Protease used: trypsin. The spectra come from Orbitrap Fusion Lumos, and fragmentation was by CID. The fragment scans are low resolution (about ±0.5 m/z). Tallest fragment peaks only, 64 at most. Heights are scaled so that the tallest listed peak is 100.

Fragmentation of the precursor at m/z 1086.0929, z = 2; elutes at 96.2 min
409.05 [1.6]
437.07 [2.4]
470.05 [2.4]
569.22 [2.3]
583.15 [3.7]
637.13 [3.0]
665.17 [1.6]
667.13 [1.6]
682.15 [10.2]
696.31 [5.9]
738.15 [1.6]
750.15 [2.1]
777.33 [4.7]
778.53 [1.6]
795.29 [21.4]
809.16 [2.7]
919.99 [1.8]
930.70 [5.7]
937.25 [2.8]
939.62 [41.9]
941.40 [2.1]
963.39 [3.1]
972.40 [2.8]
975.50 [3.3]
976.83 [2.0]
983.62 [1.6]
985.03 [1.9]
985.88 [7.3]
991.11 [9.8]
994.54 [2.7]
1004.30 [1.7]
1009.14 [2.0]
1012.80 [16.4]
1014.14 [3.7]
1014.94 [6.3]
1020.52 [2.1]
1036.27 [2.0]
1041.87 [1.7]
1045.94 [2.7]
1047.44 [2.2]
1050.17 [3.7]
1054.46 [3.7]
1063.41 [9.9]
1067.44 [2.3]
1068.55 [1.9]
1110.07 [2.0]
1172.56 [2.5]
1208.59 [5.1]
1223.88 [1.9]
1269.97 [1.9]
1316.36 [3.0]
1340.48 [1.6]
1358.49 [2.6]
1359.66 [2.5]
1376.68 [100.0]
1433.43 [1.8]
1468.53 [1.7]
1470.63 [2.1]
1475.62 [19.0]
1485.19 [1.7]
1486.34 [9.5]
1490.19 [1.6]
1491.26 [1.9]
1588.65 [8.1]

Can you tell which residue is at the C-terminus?
Arginine, i.e. R.

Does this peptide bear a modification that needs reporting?
No, nothing to report.

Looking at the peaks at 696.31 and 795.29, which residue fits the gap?
Between the peaks lies a gap of 98.98, matching valine (V), for which the residue mass is 99.07.

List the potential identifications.
LLDQIIVPAGTLQANQSYAR - 0.99

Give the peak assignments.
y(3) at 409.05 | b(4) at 470.05 | b(5) at 583.15 | b(6) at 696.31 | y(6) at 738.15 | b(7)-H2O at 777.33 | b(7) at 795.29 | y(7) at 809.16 | y(8) at 937.25 | b(9) at 963.39 | b(10) at 1020.52 | y(13)-H2O at 1358.49 | y(13)-H2O+i at 1359.66 | y(13) at 1376.68 | y(14) at 1475.62 | y(15) at 1588.65